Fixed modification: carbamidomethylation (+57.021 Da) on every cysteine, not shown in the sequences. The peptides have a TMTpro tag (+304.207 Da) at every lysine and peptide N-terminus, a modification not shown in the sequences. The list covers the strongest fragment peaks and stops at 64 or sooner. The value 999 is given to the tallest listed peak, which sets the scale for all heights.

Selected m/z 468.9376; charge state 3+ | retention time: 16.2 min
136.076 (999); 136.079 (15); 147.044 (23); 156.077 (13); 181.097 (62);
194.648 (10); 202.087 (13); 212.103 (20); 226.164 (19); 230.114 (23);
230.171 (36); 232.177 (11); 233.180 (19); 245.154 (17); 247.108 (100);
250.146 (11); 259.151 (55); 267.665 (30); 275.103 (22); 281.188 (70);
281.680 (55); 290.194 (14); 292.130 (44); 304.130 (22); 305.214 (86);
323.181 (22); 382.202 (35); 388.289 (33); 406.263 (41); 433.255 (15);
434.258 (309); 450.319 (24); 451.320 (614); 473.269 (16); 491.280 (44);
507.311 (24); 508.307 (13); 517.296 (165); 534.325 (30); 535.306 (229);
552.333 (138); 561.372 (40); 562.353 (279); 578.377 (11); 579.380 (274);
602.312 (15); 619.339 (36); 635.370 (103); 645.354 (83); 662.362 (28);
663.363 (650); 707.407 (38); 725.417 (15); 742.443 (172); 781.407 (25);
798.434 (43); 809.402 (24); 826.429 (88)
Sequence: EGATYQK
Probability: 0.95
Calculated mass: 1403.7906 Da; Precursor error: +0.3 ppm; Intensity explained: 74%; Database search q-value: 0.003; Specificity: one end was not made by the enzyme
Assigned peaks:
136.076 (999) [immonium Y]; 136.079 (15) [n/a]; 147.044 (23) [n/a]; 156.077 (13) [n/a]; 181.097 (62) [n/a];
194.648 (10) [n/a]; 202.087 (13) [n/a]; 212.103 (20) [internal GAT-H2O]; 226.164 (19) [y1++]; 230.114 (23) [internal GAT];
230.171 (36) [n/a]; 232.177 (11) [n/a]; 233.180 (19) [n/a]; 245.154 (17) [n/a]; 247.108 (100) [n/a];
250.146 (11) [n/a]; 259.151 (55) [n/a]; 267.665 (30) [n/a]; 275.103 (22) [n/a]; 281.188 (70) [n/a];
281.680 (55) [y2-NH3++]; 290.194 (14) [y2++]; 292.130 (44) [internal YQ]; 304.130 (22) [n/a]; 305.214 (86) [whole tag];
323.181 (22) [n/a]; 382.202 (35) [n/a]; 388.289 (33) [n/a]; 406.263 (41) [a1+]; 433.255 (15) [n/a];
434.258 (309) [b1+]; 450.319 (24) [n/a]; 451.320 (614) [y1+]; 473.269 (16) [b2-H2O+]; 491.280 (44) [b2+];
507.311 (24) [n/a]; 508.307 (13) [n/a]; 517.296 (165) [n/a]; 534.325 (30) [a3+]; 535.306 (229) [n/a];
552.333 (138) [n/a]; 561.372 (40) [y2-H2O+]; 562.353 (279) [y2-NH3+]; 578.377 (11) [n/a]; 579.380 (274) [y2+];
602.312 (15) [n/a]; 619.339 (36) [n/a]; 635.370 (103) [a4+]; 645.354 (83) [b4-H2O+]; 662.362 (28) [n/a];
663.363 (650) [b4+]; 707.407 (38) [n/a]; 725.417 (15) [y3-NH3+]; 742.443 (172) [y3+]; 781.407 (25) [n/a];
798.434 (43) [a5+]; 809.402 (24) [n/a]; 826.429 (88) [b5+]

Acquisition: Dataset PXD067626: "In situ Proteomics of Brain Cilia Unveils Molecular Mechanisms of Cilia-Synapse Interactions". Source organism: Mus musculus. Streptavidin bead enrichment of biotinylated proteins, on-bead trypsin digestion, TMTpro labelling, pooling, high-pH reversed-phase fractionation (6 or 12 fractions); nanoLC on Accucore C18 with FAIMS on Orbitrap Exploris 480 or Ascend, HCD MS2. The sample: extract: streptavidin-enriched biotinylated proteins; fraction: fraction 4. The peptides result from digestion with trypsin. How were the ions fragmented? By HCD.